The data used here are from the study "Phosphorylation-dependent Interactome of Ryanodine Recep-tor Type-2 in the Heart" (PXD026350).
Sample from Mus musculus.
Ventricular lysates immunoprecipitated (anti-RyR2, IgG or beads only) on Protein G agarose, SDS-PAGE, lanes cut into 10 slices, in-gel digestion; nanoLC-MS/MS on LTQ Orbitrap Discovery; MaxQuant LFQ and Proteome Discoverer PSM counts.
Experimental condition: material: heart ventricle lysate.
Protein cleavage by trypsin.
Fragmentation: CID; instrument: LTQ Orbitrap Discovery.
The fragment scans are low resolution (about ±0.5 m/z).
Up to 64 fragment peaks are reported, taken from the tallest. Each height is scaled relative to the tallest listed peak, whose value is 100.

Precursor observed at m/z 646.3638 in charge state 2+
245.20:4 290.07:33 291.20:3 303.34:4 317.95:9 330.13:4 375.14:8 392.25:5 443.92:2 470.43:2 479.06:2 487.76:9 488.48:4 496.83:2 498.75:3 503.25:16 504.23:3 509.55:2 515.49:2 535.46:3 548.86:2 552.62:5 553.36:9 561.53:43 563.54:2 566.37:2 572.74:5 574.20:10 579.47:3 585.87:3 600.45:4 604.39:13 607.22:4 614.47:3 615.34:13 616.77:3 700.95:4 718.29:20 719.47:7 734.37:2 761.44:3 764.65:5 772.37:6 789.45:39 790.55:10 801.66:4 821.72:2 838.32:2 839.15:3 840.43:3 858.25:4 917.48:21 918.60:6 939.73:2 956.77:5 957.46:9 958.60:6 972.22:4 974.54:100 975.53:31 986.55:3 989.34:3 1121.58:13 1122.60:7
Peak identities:
m/z 604.39: y5
m/z 718.29: y6
m/z 789.45: y7
m/z 917.48: y8
m/z 974.54: y9
m/z 487.76: y9++
m/z 1121.58: y10
m/z 561.53: y10++
m/z 375.14: b3
m/z 574.20: b5
m/z 957.46: y9-NH3
m/z 290.07: a2
m/z 503.25: b4 or y4
m/z 719.47: y6 isotope
m/z 790.55: y7 isotope
m/z 918.60: y8 isotope
m/z 958.60: y9-NH3 isotope
m/z 975.53: y9 isotope
m/z 1122.60: y10 isotope
Interpretation: [+57.0215]-IFGQANTSLKR 0.85; else something unlisted 0.15
Mods: carbamidomethylation on the N-terminus
Intensity explained: 70%
Protein: Long-chain-fatty-acid--CoA ligase 1 (Acsl1, P41216)
Position in protein: 378-388
Protein's organism: Mus musculus